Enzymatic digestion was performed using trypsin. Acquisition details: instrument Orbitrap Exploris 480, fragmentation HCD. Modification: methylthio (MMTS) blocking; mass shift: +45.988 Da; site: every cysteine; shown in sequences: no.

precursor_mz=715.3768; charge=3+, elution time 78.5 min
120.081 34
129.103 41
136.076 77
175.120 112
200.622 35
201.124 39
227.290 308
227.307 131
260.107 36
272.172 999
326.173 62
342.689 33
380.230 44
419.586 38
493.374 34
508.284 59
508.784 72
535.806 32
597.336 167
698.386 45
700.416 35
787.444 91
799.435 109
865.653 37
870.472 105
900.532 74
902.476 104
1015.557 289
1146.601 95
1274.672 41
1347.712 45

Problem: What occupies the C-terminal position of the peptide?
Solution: R = arginine.

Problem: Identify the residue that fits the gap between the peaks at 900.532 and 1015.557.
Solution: The separation is 115.025, consistent with aspartate (D) at residue mass 115.027.

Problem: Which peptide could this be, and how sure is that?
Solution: ISGRPLYLDMQATTPIDPR - very strong, 99%

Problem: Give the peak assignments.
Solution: 136.076 = immonium Y; 175.120 = y1; 201.124 = b2; 260.107 = internal-MQ; 272.172 = y2; 326.173 = internal-PID; 508.284 = b9^2+; 508.784 = b9^2+ isotope; 597.336 = y5; 698.386 = y6; 787.444 = b7; 799.435 = y7; 870.472 = y8; 900.532 = b8; 1015.557 = b9; 1146.601 = b10; 1274.672 = b11

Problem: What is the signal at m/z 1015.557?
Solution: m/z: 1015.557 | Ion: b9 | Description: the first 9 residues (ISGRPLYLD), charge 1+

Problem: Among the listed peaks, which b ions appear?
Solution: b2, b7, b8, b9, b10 and b11.

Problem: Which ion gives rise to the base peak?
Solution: Ion y2 is the peak at m/z 272.172: the last 2 residues (PR), charge 1+.

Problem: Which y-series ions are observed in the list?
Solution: y1, y2, y5, y6, y7 and y8.